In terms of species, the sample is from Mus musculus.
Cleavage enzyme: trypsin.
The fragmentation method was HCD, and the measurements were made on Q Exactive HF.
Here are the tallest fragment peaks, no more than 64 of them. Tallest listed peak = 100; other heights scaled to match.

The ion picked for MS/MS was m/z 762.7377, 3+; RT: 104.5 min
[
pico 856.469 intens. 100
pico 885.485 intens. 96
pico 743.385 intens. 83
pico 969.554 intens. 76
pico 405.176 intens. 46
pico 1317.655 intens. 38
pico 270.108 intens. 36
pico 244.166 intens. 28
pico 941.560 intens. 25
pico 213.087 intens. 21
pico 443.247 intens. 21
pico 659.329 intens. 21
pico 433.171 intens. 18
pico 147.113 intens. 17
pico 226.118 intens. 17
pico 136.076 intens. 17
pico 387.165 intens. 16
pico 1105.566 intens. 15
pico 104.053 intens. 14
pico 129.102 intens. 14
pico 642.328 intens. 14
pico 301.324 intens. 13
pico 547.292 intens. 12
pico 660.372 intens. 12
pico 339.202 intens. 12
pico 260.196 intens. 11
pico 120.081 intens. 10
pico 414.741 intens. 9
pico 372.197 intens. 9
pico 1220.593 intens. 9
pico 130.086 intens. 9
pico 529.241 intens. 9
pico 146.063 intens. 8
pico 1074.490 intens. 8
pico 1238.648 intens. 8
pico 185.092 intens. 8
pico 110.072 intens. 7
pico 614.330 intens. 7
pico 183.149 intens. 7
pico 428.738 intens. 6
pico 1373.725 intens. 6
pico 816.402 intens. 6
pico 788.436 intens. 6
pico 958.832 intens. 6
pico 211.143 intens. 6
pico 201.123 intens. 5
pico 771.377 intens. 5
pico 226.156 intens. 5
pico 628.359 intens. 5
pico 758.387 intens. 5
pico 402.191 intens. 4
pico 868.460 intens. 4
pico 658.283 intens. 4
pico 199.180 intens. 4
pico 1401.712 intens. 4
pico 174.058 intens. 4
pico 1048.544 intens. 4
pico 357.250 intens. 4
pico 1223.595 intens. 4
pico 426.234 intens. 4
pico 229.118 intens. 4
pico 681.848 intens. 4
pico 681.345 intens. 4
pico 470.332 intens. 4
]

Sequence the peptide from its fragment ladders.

Charge 3+ and m/z 762.7377 put the neutral mass of the precursor at 2285.191 Da.

With water plus a proton (19.018) as the starting point, the y ladder from the C-terminus reads:
y1 147.113: +128.095 = K
y2 244.166: +97.053 = P
y3 357.250: +113.084 = L/I
y5 547.292: +190.042 = a gap that may be C + S (this step gives no order)
y6 660.372: +113.080 = L/I
y7 788.436: +128.064 = Q
y8 885.485: +97.049 = P
y9 1048.544: +163.059 = Y
y10 1105.566: +57.022 = G
y11 1220.593: +115.027 = D
y12 1317.655: +97.062 = P
From the end of the y ladder to the whole peptide (MH+): 968.54 = a gap of unknown composition

b ions, from the N-terminus, starting at a proton (1.007):
b ion 402.191: +401.184 = a gap of unknown composition
b ion 628.359: +226.168 = maybe L/I + L/I
b ion 743.385: +115.026 = D
b ion 856.469: +113.084 = L/I
b ion 969.554: +113.085 = L/I
b ion 1238.648: +269.094 = a gap of unknown composition
b ion 1401.712: +163.064 = Y

The steps fix [401.184 Da][226.168 Da]DLLPDGYPQL[190.042 Da]LPK, where a mass stands for residues that they leave open. L stands for leucine or isoleucine, which have the same mass.

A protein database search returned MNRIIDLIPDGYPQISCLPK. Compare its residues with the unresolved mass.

MNR weighs 401.185, for the gap of 401.184.
II weighs 226.168, for the gap of 226.168.
SC weighs 190.041, for the gap of 190.042.
Peptide mass: 2285.191 Da (calculated).

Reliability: confident
Fragment matches: M immonium (104.053), y1-H2O (129.102), y1-NH3 (130.086), Y immonium (136.076), y1 (147.113), internal IP-CO (183.149), internal PD-CO (185.092), internal IS (201.123), internal IP (211.143), internal PD (213.087), internal PQ (226.118), y2-H2O (226.156), internal ID (229.118), y2 (244.166), internal PDG (270.108), internal PQI (339.202), y3 (357.250), b6^2+ (372.197), b3 (402.191), internal PQIS (426.234), b7^2+ (428.738), internal PDGY (433.171), y8^2+ (443.247), internal PQISC (529.241), y5 (547.292), b5 (628.359), internal PQISCL (642.328), internal PDGYPQ (658.283), y12^2+ (659.329), y6 (660.372), b6 (743.385), y7 (788.436), b7 (856.469), y8-NH3 (868.460), y8 (885.485), a8 (941.560), b8 (969.554), y9 (1048.544), y10 (1105.566), y11 (1220.593), b11 (1238.648), y12 (1317.655), a12 (1373.725), b12 (1401.712)